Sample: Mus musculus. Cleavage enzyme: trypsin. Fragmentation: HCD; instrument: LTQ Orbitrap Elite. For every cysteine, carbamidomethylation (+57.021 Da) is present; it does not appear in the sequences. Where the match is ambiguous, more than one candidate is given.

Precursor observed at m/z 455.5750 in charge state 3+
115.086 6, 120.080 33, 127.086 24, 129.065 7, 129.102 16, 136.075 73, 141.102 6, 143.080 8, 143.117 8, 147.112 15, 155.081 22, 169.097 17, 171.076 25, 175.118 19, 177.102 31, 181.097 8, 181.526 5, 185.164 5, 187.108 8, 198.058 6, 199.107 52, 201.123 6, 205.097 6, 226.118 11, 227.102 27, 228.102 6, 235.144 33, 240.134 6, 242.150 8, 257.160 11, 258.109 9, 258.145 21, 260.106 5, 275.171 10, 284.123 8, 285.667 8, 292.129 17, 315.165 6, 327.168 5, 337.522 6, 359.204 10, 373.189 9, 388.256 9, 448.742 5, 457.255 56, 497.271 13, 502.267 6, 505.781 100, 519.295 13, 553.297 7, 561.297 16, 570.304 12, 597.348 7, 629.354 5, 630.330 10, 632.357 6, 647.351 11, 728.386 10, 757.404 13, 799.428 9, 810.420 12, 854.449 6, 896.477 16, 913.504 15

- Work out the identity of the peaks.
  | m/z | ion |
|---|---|
| 175.118 | y1 +R |
| 359.204 | y3 +PS |
| 913.504 | y8 |
| 457.255 | y8²⁺ |
| 505.781 | y9²⁺ +P |
| 570.304 | y10²⁺ +E |
| 129.065 | b2 +AG |
| 226.118 | b3 +P |
| 597.348 | y5-NH3 |
| 728.386 | y6-NH3 |
| 799.428 | y7-NH3 |
| 896.477 | y8-NH3 |
| 448.742 | y8-NH3²⁺ |
| 497.271 | y9-NH3²⁺ |
| 561.297 | y10-H2O²⁺ |
| 284.123 | GPE internal |

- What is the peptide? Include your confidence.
  AGPEPPAMVRPSR
Confidence in the match: 0.99

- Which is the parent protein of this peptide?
  Ras-interacting protein 1 (Rasip1, Q3U0S6), residues 436 to 448.

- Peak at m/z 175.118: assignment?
  The peak at m/z 175.118 is y1: the last residue (R), charge 1+.